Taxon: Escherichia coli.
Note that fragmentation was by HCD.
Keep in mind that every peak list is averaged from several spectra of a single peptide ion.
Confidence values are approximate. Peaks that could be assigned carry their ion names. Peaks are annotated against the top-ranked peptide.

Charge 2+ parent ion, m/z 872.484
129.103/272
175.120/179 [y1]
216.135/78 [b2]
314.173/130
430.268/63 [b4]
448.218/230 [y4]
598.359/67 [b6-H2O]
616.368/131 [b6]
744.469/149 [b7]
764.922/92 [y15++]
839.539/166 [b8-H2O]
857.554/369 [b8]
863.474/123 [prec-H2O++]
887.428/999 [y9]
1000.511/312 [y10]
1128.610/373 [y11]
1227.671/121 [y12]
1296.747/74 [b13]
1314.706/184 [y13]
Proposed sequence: SKTLSVKIPAGVDTGDR - 0.99
Formula: C74H130N22O26; Calculated mass: 1742.9527 Da; Explained intensity: 90%; Cleavages seen: 8 of 16; Protein's organism: Escherichia coli; Order not shown by the fragments: S1-K2, T3-L4, P9-D13, T14-D16